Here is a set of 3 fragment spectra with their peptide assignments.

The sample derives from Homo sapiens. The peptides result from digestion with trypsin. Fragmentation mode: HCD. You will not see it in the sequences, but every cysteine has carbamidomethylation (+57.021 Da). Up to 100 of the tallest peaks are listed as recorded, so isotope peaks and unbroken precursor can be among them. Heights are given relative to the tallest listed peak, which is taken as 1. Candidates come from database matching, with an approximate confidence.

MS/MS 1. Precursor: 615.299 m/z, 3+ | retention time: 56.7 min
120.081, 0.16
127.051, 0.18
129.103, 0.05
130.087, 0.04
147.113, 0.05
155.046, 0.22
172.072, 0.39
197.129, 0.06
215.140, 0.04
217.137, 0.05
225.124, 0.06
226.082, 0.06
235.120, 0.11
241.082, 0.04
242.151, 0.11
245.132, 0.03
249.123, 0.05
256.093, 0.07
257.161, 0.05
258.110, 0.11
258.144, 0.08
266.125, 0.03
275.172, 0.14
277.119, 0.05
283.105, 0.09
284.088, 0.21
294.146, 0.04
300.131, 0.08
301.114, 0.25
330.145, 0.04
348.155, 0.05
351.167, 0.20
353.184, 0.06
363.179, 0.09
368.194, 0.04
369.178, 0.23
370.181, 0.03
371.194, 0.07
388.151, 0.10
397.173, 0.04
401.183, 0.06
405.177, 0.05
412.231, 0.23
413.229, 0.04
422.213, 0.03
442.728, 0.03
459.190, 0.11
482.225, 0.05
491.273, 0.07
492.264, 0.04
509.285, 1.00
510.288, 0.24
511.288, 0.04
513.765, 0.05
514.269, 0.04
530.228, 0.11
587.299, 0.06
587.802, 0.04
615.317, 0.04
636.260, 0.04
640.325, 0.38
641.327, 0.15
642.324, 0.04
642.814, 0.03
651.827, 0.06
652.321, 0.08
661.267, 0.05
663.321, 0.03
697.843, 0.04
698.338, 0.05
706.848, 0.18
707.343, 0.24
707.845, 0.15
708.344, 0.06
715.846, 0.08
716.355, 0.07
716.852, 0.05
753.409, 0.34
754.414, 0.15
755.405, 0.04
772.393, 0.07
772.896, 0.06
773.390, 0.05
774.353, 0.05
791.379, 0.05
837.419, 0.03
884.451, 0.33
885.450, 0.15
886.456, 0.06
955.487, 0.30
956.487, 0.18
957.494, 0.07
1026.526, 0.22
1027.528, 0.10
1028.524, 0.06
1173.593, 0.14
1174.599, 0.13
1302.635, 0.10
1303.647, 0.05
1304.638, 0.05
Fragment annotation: 120.08 (imm F) | 129.10 (y1-H2O+) | 130.09 (y1-NH3+) | 147.11 (y1+) | 155.05 (b2-NH3+) | 172.07 (b2+) | 217.14 (int ML-CO) | 235.12 (int PH) | 242.15 (int LQ) | 245.13 (int ML) | 249.12 (int EF-CO) | 257.16 (y2-H2O+) | 258.11 (int QE) | 258.14 (y2-NH3+) | 266.13 (int HQ) | 275.17 (y2+) | 277.12 (int EF) | 283.11 (b3-H2O+) | 284.09 (b3-NH3+) | 301.11 (b3+) | 330.15 (int EFA-H2O) | 348.16 (int EFA) | 363.18 (int PHQ) | 371.19 (int Q[+0.9840]LQ) | 397.17 (b4-NH3+) | 405.18 (int QEF) | 412.23 (y3+) | 442.73 (y7++) | 491.27 (y4-H2O+) | 509.29 (y4+) | 510.29 (y4+ M+1) | 511.29 (y4+ M+2) | 513.77 (y9++) | 514.27 (y9++ M+1) | 587.30 (y10++) | 587.80 (y10++ M+1) | 640.33 (y5+) | 641.33 (y5+ M+1) | 642.32 (y5+ M+2) | 642.81 (y11-H2O++) | 651.83 (y11++) | 706.85 (y12-H2O++) | 707.34 (y12-NH3++) | 707.85 (y12-NH3++ M+1) | 708.34 (y12-NH3++ M+2) | 715.85 (y12++) | 716.36 (y12++ M+1) | 716.85 (y12++ M+2) | 753.41 (y6+) | 754.41 (y6+ M+1) | 772.39 (y13++) | 772.90 (y13++ M+1) | 884.45 (y7+) | 885.45 (y7+ M+1) | 886.46 (y7+ M+2) | 955.49 (y8+) | 956.49 (y8+ M+1) | 957.49 (y8+ M+2) | 1026.53 (y9+) | 1027.53 (y9+ M+1) | 1028.52 (y9+ M+2) | 1173.59 (y10+) | 1174.60 (y10+ M+1) | 1302.64 (y11+) | 1303.65 (y11+ M+1)
Candidate peptides: {"GNQ[+0.9840]LQEFAAMLMPHQK": "99%"}
PTMs: deamidation on Q3
Molecular formula: C80H126N22O24S2
Calculated monoisotopic mass: 1842.8757 Da
Observed mass: 1842.875 Da
Residues whose order the peaks leave open: G1-N2

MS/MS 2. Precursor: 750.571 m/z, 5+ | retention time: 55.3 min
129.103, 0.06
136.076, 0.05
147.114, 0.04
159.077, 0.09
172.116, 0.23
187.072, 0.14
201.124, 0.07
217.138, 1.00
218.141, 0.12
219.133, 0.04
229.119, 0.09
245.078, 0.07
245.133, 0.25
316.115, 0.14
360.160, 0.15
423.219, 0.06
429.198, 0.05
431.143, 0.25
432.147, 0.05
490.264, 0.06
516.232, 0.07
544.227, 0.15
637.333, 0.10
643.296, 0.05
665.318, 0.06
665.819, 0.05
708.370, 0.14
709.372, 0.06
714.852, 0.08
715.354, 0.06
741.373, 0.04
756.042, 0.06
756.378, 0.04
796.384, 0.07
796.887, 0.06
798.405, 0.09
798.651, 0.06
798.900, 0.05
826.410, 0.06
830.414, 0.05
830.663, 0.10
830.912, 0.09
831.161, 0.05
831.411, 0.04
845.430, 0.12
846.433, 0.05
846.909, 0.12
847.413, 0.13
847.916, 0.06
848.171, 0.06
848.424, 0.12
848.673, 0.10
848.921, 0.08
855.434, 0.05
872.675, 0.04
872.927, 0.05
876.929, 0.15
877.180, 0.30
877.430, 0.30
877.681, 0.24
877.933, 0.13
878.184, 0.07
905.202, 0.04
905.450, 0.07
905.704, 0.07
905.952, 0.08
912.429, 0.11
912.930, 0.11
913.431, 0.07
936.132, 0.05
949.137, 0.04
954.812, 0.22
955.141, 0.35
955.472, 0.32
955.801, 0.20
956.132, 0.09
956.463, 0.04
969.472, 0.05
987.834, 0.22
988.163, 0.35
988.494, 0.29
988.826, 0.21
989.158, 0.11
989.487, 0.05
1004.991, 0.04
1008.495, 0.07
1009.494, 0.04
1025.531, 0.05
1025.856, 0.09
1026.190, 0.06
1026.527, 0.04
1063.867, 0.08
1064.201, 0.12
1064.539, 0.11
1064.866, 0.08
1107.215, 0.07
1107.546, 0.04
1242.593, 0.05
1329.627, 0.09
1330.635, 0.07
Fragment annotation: 129.10 (y1-H2O+) | 136.08 (imm Y) | 147.11 (y1+) | 159.08 (int GT) | 187.07 (int DA) | 201.12 (int LD-CO) | 217.14 (a2+) | 218.14 (a2+ M+1) | 229.12 (int LD) | 245.08 (int ED) | 245.13 (b2+) | 316.12 (int DAE) | 360.16 (b3+) | 423.22 (y8++) | 429.20 (int LDAE) | 431.14 (int DAED) | 432.15 (int DAED M+1) | 490.26 (y5+) | 637.33 (y6+) | 665.32 (y12++) | 665.82 (y12++ M+1) | 708.37 (y7+) | 709.37 (y7+ M+1) | 714.85 (y13++) | 715.35 (y13++ M+1) | 796.38 (y14++) | 796.89 (y14++ M+1) | 826.41 (y22+++) | 845.43 (y8+) | 846.43 (y8+ M+1) | 846.91 (y15++) | 847.41 (y15++ M+1) | 847.92 (y15++ M+2) | 848.42 (y15++ M+3) | 912.43 (y16++) | 912.93 (y16++ M+1) | 913.43 (y16++ M+2) | 954.81 (y26+++) | 955.14 (y26+++ M+1) | 955.47 (y26+++ M+2) | 955.80 (y26+++ M+3) | 987.83 (y27+++) | 988.16 (y27+++ M+1) | 988.49 (y27+++ M+2) | 988.83 (y27+++ M+3) | 1008.50 (y9+) | 1009.49 (y9+ M+1) | 1025.53 (y28+++) | 1063.87 (y29+++) | 1064.20 (y29+++ M+1) | 1064.54 (y29+++ M+2) | 1064.87 (y29+++ M+3) | 1242.59 (y11+) | 1329.63 (y12+) | 1330.64 (y12+ M+1)
Candidate peptides: {"MLDAEDIVGTARPDEKAIMTYVSSFYHAFSGAQK": "99%"}
PTMs: none
Molecular formula: C166H254N42O53S2
Calculated monoisotopic mass: 3747.7913 Da
Observed mass: 3747.819 Da
Residues whose order the peaks leave open: M1-L2, A4-E5, G9-R12, P13-I18, S24-F25, S30-Q33

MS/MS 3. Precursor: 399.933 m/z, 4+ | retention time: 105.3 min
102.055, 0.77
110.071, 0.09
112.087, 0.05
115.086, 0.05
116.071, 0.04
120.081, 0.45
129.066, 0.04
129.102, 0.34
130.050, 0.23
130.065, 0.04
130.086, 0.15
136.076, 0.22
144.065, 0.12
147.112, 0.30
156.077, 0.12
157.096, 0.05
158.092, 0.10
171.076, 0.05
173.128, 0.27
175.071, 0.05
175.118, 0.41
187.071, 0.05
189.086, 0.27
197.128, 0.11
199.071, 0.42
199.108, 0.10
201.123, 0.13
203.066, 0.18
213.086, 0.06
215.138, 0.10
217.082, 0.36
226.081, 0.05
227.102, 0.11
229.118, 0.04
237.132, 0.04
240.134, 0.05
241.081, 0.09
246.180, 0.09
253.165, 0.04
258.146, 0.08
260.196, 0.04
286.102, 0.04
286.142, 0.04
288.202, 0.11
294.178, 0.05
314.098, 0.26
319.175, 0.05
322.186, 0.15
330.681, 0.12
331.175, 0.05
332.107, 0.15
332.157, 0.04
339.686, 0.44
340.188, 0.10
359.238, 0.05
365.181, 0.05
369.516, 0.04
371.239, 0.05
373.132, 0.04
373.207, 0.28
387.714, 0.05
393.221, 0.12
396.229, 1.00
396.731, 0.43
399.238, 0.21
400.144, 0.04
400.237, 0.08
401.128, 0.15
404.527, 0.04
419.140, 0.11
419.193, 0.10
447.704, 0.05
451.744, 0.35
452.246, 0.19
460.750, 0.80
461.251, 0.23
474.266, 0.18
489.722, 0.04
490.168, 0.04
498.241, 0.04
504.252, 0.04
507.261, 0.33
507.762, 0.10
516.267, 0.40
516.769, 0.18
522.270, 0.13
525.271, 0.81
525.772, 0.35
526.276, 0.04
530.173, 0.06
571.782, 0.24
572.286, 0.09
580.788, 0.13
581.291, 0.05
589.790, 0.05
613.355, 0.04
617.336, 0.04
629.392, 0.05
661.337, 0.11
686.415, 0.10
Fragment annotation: 102.06 (imm E) | 112.09 (imm R-NH3) | 120.08 (imm F) | 158.09 (y1-NH3+) | 175.07 (int DS-CO) | 175.12 (y1+) | 189.09 (a2+) | 199.07 (b2-H2O+) | 203.07 (int DS) | 217.08 (b2+) | 314.10 (b3-H2O+) | 322.19 (y2+) | 330.68 (y5-H2O++) | 331.18 (y5-NH3++) | 332.11 (b3+) | 339.69 (y5++) | 340.19 (y5++ M+1) | 387.71 (y6-NH3++) | 393.22 (y3+) | 396.23 (y6++) | 396.73 (y6++ M+1) | 419.14 (b4+) | 451.74 (y7-H2O++) | 452.25 (y7-H2O++ M+1) | 460.75 (y7++) | 461.25 (y7++ M+1) | 504.25 (y4-H2O+) | 516.27 (y8-H2O++) | 516.77 (y8-H2O++ M+1) | 522.27 (y4+) | 525.27 (y8++) | 525.77 (y8++ M+1) | 526.28 (y8++ M+2) | 530.17 (b5-H2O+) | 580.79 (y9-H2O++) | 581.29 (y9-H2O++ M+1) | 589.79 (y9++) | 661.34 (y5-NH3+)
Candidate peptides: {"DTDSEEEIREAFR": "99%"}
PTMs: none
Molecular formula: C65H101N19O28
Calculated monoisotopic mass: 1595.7063 Da
Observed mass: 1595.703 Da
Residues whose order the peaks leave open: D1-T2